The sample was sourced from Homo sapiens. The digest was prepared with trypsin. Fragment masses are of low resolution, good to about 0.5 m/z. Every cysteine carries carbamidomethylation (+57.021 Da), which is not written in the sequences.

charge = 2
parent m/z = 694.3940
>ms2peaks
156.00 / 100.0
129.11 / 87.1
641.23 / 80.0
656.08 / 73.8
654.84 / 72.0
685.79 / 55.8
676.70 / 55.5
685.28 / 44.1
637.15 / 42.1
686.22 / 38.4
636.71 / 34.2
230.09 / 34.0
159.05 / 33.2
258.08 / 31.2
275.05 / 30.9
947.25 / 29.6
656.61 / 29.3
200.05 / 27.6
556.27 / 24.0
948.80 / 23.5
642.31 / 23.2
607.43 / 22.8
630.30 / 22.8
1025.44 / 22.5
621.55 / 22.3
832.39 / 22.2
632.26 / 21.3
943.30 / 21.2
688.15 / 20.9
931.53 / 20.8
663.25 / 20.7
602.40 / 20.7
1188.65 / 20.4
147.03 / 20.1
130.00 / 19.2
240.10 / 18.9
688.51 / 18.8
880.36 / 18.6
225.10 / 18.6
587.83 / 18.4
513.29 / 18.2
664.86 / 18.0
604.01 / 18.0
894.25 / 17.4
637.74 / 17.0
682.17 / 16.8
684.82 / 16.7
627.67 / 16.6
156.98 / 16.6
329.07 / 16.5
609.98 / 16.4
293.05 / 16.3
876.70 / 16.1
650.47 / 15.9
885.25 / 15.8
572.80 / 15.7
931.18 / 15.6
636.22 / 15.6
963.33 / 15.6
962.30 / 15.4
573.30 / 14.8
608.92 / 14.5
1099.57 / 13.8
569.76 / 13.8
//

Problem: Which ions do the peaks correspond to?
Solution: y1 +K at 147.03, y5 at 602.40, y7 +TE at 832.39, y8 +V at 931.53, y10 +EK at 1188.65, b2 +AQ at 200.05, b3 +E at 329.07, b5 +KV at 556.27, b11++ at 621.55, y1-H2O at 129.11, b9-H2O at 1025.44, p-H2O++ at 685.79

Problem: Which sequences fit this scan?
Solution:
1. AQEKVTEKEVVK - 99%